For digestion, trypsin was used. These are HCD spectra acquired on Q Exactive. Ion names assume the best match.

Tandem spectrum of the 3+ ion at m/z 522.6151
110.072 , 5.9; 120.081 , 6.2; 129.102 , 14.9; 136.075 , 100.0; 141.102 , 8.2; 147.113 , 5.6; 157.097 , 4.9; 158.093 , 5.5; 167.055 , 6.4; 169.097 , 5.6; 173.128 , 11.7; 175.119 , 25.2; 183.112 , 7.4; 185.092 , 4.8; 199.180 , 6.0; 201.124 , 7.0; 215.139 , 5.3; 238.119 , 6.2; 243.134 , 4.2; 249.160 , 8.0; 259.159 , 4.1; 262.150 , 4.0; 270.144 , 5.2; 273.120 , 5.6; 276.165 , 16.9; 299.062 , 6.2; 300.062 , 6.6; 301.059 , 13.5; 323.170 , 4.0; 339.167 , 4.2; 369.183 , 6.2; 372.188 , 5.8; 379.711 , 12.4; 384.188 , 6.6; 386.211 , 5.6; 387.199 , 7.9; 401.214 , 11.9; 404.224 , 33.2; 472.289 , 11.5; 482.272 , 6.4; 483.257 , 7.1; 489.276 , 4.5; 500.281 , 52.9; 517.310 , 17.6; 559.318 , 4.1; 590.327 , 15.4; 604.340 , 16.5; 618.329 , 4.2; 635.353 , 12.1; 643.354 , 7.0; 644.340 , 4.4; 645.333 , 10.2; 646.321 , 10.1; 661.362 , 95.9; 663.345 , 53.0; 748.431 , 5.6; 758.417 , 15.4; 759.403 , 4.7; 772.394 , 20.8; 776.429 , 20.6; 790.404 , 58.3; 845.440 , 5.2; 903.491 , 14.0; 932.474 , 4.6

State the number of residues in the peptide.
14 residues long.

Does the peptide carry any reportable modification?
No modification to report.

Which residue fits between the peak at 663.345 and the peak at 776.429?
With a residue mass of 113.084, leucine or isoleucine (L/I) matches the gap of 113.084.

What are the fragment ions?
y1 +R: 175.119
y2 +T: 276.165
y3 +Q: 404.224
y4 +L: 517.310
y4++: 259.159
y5 +S: 604.340
y6 +G: 661.362
y7 +E: 790.404
y8 +I: 903.491
b4: 401.214
b5 +V: 500.281
b6 +Y: 663.345
b7 +I: 776.429
y1-NH3: 158.093
y3-H2O: 386.211
y3-NH3: 387.199
y6-H2O: 643.354
y6-NH3: 644.340
y7-H2O: 772.394
b2-NH3: 169.097
b4-NH3: 384.188
b5-H2O: 482.272
b5-NH3: 483.257
b6-H2O: 645.333
b6-NH3: 646.321
b6-H2O++: 323.170
b7-H2O: 758.417
b7-NH3: 759.403
b7-H2O++: 379.711
a5: 472.289
a6: 635.353
a7: 748.431
int. SL-CO: 173.128
int. SL-H2O: 183.112
int. SL: 201.124
int. IE-CO: 215.139
int. IE: 243.134
int. GSQ: 273.120
int. GSQV: 372.188
imm(Y): 136.075

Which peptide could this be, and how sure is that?
* KGSQVYIEGSLQTR (confidence 99%)

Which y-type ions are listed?
y1, y2, y3, y4, y5, y6, y7 and y8.

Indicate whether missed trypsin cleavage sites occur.
1 in total, after K1.

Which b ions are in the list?
b4, b5, b6 and b7.